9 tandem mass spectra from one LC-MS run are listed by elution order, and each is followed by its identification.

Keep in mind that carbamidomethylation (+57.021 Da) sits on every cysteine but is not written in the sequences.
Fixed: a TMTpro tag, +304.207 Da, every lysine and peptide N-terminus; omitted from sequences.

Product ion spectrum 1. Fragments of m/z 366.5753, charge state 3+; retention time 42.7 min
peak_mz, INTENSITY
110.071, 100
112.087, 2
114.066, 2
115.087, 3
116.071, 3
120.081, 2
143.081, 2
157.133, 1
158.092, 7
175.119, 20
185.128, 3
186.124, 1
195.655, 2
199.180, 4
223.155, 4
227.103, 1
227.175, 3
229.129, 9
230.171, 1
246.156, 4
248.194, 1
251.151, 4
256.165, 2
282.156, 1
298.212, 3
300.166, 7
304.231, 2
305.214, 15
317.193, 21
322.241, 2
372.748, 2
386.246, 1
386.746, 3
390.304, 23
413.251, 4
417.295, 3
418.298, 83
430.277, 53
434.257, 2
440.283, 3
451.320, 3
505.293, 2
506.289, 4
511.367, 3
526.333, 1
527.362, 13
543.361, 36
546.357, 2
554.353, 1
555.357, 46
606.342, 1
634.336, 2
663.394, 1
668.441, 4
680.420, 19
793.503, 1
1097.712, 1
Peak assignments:
* 110.07 = Imm-H
* 418.30 = b1
* 430.28 = y4
* 555.36 = b2
* 543.36 = y5
* 390.30 = a1
* 317.19 = y3
* 175.12 = y1
* 680.42 = y6
* 305.21 = cleaved tag
* 527.36 = a2
* 229.13 = y2-NH3
* 300.17 = y3-NH3
* 158.09 = y1-NH3
* 251.15 = int HL
* 668.44 = b3
* 223.16 = int HL-CO
* 199.18 = int LL-CO
* 246.16 = y2
* 413.25 = y4-NH3
* 185.13 = int LA
* 115.09 = int AA-CO
* 227.18 = int LL
* 298.21 = int LLA
* 143.08 = int AA
* 112.09 = Imm-R-NH3
* 256.17 = int LAA
* 1097.71 = prec
* 157.13 = int LA-CO
* 526.33 = y5-NH3
* 663.39 = y6-NH3
Rank 1: IHLLAAR
Assignment confidence: 99%
Bond coverage: 6 of 6
Order not fixed by the main ion series: none

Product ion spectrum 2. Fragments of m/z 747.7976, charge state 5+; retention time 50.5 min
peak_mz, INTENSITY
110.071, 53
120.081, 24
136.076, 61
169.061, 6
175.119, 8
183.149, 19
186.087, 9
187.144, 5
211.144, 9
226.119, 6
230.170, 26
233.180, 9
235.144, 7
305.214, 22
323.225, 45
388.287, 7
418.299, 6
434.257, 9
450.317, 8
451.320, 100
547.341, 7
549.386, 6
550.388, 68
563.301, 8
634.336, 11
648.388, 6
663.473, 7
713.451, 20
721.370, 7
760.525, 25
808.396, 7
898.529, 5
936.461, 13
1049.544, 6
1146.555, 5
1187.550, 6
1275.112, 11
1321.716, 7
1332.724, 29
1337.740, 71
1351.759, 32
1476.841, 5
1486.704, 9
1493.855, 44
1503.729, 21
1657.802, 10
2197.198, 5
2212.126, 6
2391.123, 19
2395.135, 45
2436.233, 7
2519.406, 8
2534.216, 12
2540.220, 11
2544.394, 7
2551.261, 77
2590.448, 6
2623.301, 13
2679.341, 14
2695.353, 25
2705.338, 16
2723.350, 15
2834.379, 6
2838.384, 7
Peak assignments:
* 451.32 = y1
* 550.39 = y2
* 136.08 = Imm-Y
* 305.21 = cleaved tag
* 713.45 = y3
* 936.46 = b6
* 2623.30 = b23
* 634.34 = b3
* 434.26 = b1
* 563.30 = b2
* 721.37 = b4
* 808.40 = b5
* 226.12 = int PGA
* 1049.54 = b7
* 2212.13 = b19
* 898.53 = y5
Rank 1: EEASSQLPGAERPGRPASSPQDATIGQYVK
Assignment confidence: 90%
Bond coverage: 13 of 29
Order not fixed by the main ion series: P8-S19, P20-A23, T24-I25, G26-Q27

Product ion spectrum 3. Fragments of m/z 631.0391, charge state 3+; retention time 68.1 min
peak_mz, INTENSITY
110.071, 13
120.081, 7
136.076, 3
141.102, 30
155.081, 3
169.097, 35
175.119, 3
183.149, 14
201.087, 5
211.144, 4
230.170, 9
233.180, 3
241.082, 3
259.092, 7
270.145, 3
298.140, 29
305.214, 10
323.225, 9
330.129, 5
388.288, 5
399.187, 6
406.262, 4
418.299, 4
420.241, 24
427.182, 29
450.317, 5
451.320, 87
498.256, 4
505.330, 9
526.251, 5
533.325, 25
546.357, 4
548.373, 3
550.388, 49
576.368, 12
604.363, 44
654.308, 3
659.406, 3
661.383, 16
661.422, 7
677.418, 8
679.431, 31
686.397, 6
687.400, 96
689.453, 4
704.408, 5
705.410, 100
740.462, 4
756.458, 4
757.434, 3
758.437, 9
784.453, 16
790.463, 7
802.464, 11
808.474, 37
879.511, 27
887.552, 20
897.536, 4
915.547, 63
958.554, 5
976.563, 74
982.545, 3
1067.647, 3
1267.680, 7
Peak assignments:
* 705.41 = b4
* 687.40 = b4-H2O
* 451.32 = y1
* 976.56 = y6
* 915.55 = b6
* 550.39 = y2
* 604.36 = b3
* 808.47 = y4
* 169.10 = int PA
* 679.43 = y3
* 141.10 = int PA-CO
* 298.14 = int PAE
* 427.18 = int PAEE
* 879.51 = y5
* 533.33 = b2
* 420.24 = b1
* 887.55 = a6
* 784.45 = b5-H2O
* 183.15 = int PI-CO
* 576.37 = a3
* 802.46 = b5
* 305.21 = cleaved tag
* 505.33 = a2
* 677.42 = a4
* 259.09 = int EE
* 661.42 = y3-H2O
* 790.46 = y4-H2O
* 526.25 = int PAEEV
* 958.55 = y6-H2O
* 330.13 = int AEE
* 201.09 = int AE
* 211.14 = int PI
* 897.54 = b6-H2O
* 270.15 = int ATP
* 241.08 = int EE-H2O
Rank 1: DIATPIPAEEVK
Assignment confidence: 99%
Bond coverage: 11 of 11
Order not fixed by the main ion series: none

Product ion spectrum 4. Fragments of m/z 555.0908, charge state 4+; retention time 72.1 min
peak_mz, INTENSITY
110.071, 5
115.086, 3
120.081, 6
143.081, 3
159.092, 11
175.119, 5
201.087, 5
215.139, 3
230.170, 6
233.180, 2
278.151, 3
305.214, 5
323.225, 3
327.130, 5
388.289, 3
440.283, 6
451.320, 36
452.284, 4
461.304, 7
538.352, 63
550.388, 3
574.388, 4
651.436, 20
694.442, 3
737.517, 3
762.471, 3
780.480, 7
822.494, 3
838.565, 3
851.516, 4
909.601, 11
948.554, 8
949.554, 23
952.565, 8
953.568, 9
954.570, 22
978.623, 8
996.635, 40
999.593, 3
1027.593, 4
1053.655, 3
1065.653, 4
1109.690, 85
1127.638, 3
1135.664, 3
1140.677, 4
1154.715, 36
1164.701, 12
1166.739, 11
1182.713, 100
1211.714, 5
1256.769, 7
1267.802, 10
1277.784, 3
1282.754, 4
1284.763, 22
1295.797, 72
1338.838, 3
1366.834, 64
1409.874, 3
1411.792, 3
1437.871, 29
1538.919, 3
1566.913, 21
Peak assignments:
* 1182.71 = b5
* 1295.80 = b6
* 1366.83 = b7
* 538.35 = y2
* 996.64 = b4
* 451.32 = y1
* 1154.72 = a5
* 1437.87 = b8
* 1566.91 = b9
* 651.44 = y3
* 1164.70 = b5-H2O
* 159.09 = Imm-W
* 909.60 = b3
* 1267.80 = a6
* 978.62 = b4-H2O
* 780.48 = y4
* 305.21 = cleaved tag
* 201.09 = int AE
* 851.52 = y5
* 1409.87 = a8
* 762.47 = y4-H2O
* 1538.92 = a9
* 143.08 = int AA
* 1338.84 = a7
* 115.09 = int AA-CO
* 737.52 = b1
* 1277.78 = b6-H2O
* 838.57 = b2
Rank 1: KTASWLAAELSK
Assignment confidence: 99%
Bond coverage: 11 of 11
Order not fixed by the main ion series: none

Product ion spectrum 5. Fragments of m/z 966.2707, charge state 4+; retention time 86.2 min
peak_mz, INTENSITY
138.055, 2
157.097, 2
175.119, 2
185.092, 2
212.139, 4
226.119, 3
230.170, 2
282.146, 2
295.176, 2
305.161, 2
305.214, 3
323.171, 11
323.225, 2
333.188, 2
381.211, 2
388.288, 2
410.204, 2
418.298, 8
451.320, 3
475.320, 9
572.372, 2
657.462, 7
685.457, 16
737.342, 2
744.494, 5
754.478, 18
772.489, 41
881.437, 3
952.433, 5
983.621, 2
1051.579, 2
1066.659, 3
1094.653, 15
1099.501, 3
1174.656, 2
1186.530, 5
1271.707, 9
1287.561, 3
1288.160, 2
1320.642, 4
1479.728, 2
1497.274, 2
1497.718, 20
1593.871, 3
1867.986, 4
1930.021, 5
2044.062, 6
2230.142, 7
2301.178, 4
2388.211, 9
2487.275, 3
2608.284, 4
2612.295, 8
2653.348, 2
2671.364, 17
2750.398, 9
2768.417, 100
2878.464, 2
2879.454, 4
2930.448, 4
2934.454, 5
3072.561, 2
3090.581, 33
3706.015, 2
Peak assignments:
* 2768.42 = y24
* 772.49 = b5
* 3090.58 = y27
* 1497.72 = y15
* 754.48 = b5-H2O
* 2671.36 = y23
* 685.46 = b4
* 1094.65 = b8
* 323.17 = int PPQ
* 2750.40 = y24-H2O
* 475.32 = b2
* 2388.21 = y20
* 418.30 = b1
* 2230.14 = y18
* 657.46 = a4
* 2044.06 = y17
* 1186.53 = y12
* 952.43 = y10
* 1930.02 = y16
* 744.49 = a5
* 2301.18 = y19
* 2879.45 = y25-NH3
* 1099.50 = y11
* 1066.66 = a8
* 226.12 = int PQ
* 2487.28 = y21
* 305.21 = cleaved tag
* 2653.35 = y23-H2O
* 282.15 = int SPP
* 572.37 = b3
* 3072.56 = y27-H2O
* 410.20 = int SPPQ
* 381.21 = int PPSV
* 333.19 = y3
* 175.12 = y1
* 185.09 = int SP
* 2878.46 = y25-H2O
* 1497.27 = y26²⁺
* 737.34 = y7
* 157.10 = int SP-CO
Rank 1: LGPISPPQPPSVSAWNKPLTSFGSATSSEGTR
Assignment confidence: 99%
Bond coverage: 21 of 31
Order not fixed by the main ion series: P7-Q8, P10-S11, P18-T20, G23-A25, T26-E29, G30-T31

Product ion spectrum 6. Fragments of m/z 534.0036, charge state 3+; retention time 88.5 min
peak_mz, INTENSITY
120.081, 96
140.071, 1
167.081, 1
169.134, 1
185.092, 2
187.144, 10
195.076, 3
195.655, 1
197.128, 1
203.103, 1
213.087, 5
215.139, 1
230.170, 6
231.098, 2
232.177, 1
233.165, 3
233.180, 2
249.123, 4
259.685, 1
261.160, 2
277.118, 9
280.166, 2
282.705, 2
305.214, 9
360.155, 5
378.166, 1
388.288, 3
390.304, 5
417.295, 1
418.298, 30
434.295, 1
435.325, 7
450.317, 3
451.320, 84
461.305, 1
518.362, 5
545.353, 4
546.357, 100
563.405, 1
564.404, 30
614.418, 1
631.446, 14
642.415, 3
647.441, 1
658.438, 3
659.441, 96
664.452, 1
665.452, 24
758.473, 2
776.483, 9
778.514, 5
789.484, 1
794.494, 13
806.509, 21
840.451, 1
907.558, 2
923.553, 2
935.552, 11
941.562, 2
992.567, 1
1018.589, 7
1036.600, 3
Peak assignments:
* 546.36 = b2
* 120.08 = Imm-F
* 659.44 = b3
* 451.32 = y1
* 418.30 = b1
* 564.40 = y2
* 665.45 = y3
* 806.51 = b4
* 631.45 = a3
* 794.49 = y4
* 935.55 = b5
* 187.14 = int TL-CO
* 305.21 = cleaved tag
* 776.48 = y4-H2O
* 277.12 = int FE
* 1018.59 = b6-H2O
* 778.51 = a4
* 390.30 = a1
* 518.36 = a2
* 360.16 = int FET-H2O
* 213.09 = int ET-H2O
* 249.12 = int FE-CO
* 233.17 = int LF-CO
* 1036.60 = b6
* 642.42 = b3-NH3
* 941.56 = y5
* 261.16 = int LF
* 282.71 = y2²⁺
* 923.55 = y5-H2O
* 907.56 = a5
* 231.10 = int ET
* 215.14 = int TL
* 203.10 = int ET-CO
* 197.13 = int TL-H2O
* 378.17 = int FET
* 789.48 = b4-NH3
* 647.44 = y3-H2O
* 434.30 = y1-NH3
Rank 1: LQLFETLK
Assignment confidence: 99%
Bond coverage: 7 of 7
Order not fixed by the main ion series: none

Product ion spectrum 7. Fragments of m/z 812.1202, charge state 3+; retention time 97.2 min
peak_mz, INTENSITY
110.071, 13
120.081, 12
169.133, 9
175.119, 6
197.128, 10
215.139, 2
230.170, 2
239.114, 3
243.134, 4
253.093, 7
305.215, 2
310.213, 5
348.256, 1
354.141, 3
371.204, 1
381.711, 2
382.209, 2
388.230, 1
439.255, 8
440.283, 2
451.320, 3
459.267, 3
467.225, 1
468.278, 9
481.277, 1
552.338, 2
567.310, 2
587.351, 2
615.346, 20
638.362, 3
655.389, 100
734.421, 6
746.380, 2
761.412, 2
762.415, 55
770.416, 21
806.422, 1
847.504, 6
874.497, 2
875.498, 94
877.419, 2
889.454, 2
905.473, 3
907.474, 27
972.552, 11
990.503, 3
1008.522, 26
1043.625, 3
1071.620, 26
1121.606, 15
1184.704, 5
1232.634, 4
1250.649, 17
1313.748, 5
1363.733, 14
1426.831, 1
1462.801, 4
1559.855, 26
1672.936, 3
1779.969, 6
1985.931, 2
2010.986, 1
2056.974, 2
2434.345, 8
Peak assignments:
* 655.39 = y6
* 875.50 = b4
* 762.42 = b3
* 907.47 = y8
* 1008.52 = y9
* 1559.86 = y14
* 1071.62 = b6
* 770.42 = y7
* 615.35 = b2
* 1250.65 = y11
* 1121.61 = y10
* 1363.73 = y12
* 110.07 = Imm-H
* 120.08 = Imm-F
* 972.55 = b5
* 197.13 = int PV
* 169.13 = int PV-CO
* 468.28 = b1
* 2434.35 = prec
* 439.26 = int PVIE
* 253.09 = int HD
* 847.50 = a4
* 734.42 = a3
* 1779.97 = b12
* 175.12 = y1
* 1184.70 = b7
* 310.21 = int LPV
* 1313.75 = b8
* 1232.63 = y11-H2O
* 243.13 = int IE
* 1462.80 = y13
* 638.36 = y6-NH3
* 990.50 = y9-H2O
* 354.14 = int THD
* 1672.94 = y15
* 239.11 = int TH
* 1043.63 = a6
* 459.27 = y4
* 215.14 = int LT
* 440.28 = a1
* 305.22 = cleaved tag
* 382.21 = int PVAN
* 587.35 = a2
* 552.34 = int PVIEL
* 1426.83 = b9
* 467.23 = int LTHD
* 371.20 = y3-NH3
* 481.28 = int PVANV
* 388.23 = y3
Rank 1: YFFLPVIELTHDPVANVR
Assignment confidence: 99%
Bond coverage: 15 of 17
Order not fixed by the main ion series: P13-V14, N16-V17

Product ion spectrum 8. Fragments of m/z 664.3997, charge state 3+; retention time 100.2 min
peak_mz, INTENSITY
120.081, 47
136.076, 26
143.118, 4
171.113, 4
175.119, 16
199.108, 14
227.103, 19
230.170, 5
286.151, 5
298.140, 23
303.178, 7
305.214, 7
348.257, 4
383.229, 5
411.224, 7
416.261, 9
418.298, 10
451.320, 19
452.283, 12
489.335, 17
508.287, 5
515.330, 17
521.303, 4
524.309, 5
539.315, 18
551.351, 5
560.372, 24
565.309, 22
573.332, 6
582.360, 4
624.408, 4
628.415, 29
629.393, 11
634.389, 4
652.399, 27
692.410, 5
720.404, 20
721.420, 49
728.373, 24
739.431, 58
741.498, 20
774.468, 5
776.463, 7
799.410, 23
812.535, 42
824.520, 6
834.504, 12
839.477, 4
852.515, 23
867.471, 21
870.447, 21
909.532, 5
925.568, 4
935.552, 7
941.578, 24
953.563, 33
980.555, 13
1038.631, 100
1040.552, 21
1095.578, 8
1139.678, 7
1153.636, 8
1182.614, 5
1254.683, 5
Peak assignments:
* 1038.63 = y9
* 739.43 = b4
* 721.42 = b4-H2O
* 120.08 = Imm-F
* 812.54 = y7
* 953.56 = b6
* 628.42 = y5
* 652.40 = b3
* 941.58 = y8
* 852.52 = b5
* 298.14 = int PEA
* 741.50 = y6
* 227.10 = int PE
* 539.32 = b2
* 515.33 = y4
* 175.12 = y1
* 199.11 = int TP
* 834.50 = b5-H2O
* 452.28 = b1
* 416.26 = y3
* 305.21 = cleaved tag
* 303.18 = y2
* 1139.68 = y10
* 411.22 = int PEAI
* 935.55 = b6-H2O
* 824.52 = a5
* 286.15 = y2-NH3
* 524.31 = int PEAIL
* 634.39 = b3-H2O
* 624.41 = a3
* 521.30 = b2-H2O
* 925.57 = a6
* 171.11 = int TP-CO
Rank 1: FSLSLTPEAILVIQR
Assignment confidence: 99%
Bond coverage: 14 of 14
Order not fixed by the main ion series: none

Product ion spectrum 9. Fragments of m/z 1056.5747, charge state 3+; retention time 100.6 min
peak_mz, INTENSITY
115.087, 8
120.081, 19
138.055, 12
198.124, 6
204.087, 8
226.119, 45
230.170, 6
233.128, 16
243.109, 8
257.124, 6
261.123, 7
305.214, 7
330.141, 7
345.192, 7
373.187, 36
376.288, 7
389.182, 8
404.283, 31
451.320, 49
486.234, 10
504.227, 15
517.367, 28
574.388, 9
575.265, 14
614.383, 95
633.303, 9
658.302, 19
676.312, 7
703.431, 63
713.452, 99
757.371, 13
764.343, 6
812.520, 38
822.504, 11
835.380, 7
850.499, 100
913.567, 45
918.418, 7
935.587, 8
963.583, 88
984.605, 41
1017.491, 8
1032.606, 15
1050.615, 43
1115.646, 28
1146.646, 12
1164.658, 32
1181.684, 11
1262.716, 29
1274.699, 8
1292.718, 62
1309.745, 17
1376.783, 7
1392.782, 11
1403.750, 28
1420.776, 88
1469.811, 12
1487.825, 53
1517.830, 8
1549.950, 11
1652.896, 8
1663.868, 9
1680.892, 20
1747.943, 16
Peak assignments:
* 850.50 = b5
* 713.45 = y3
* 614.38 = y2
* 1420.78 = b10
* 963.58 = b6
* 703.43 = b4
* 1292.72 = b9
* 1487.83 = y10
* 451.32 = y1
* 913.57 = y5
* 226.12 = int QP
* 1050.62 = b7
* 984.61 = y6
* 812.52 = y4
* 373.19 = int PQF
* 1164.66 = b8
* 404.28 = b1
* 1262.72 = y8
* 1403.75 = b10-NH3
* 517.37 = b2
* 1115.65 = y7
* 1680.89 = b12
* 120.08 = Imm-F
* 233.13 = int PY-CO
* 1747.94 = y12
* 504.23 = int PQFM
* 1032.61 = b7-H2O
* 575.27 = int PQFMA
* 1146.65 = b8-H2O
* 1469.81 = y10-H2O
* 1392.78 = a10
* 822.50 = a5
* 486.23 = int QPYP
* 633.30 = int PYPQF
* 1663.87 = b12-NH3
* 574.39 = b3
* 1517.83 = b11
* 935.59 = a6
* 1652.90 = a12
* 1274.70 = b9-H2O
* 389.18 = int QPY
* 243.11 = int NQ
* 261.12 = int PY
* 305.21 = cleaved tag
* 376.29 = a1
* 676.31 = int PQFMAT
* 330.14 = int SNQ
* 764.34 = int PYPQFM
* 198.12 = int QP-CO
* 257.12 = int QQ
Rank 1: VIGEFLSNQQPYPQFMATVVYK
Assignment confidence: 99%
Bond coverage: 20 of 21
Order not fixed by the main ion series: P13-Q14

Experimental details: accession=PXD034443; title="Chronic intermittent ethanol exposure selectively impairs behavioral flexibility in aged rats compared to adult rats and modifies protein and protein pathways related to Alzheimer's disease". Sampled organism(s): Rattus norvegicus. The sample: material: hippocampus; time: young adult (8 weeks old at start); tmt mix: ethanol gavage and water gavage rats; fraction: 19. The digest was prepared with trypsin. MS used: Q Exactive HF.